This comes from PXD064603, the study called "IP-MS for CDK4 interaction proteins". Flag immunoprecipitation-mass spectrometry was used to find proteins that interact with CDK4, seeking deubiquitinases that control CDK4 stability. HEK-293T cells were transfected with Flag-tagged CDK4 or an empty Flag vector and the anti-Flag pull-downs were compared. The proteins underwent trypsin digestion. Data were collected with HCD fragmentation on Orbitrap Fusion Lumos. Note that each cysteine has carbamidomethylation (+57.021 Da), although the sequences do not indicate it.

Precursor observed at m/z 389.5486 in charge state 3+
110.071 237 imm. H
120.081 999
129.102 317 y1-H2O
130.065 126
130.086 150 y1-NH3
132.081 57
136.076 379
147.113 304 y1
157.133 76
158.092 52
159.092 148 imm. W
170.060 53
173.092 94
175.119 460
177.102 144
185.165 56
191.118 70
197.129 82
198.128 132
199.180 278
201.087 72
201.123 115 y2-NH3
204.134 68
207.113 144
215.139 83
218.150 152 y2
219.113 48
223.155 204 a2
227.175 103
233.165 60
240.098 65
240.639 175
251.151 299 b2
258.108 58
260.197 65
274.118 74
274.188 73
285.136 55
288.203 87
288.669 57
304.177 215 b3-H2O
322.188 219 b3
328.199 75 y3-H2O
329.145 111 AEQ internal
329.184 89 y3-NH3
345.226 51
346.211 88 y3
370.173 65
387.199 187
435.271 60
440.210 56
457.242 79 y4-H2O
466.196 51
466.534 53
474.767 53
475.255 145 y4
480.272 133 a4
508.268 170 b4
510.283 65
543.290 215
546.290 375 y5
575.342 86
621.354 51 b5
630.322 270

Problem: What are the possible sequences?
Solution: HIAWLAEQAK
Probability: 99%

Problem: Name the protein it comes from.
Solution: Beta-2-syntrophin (SNTB2, Q13425), residues 328 to 337.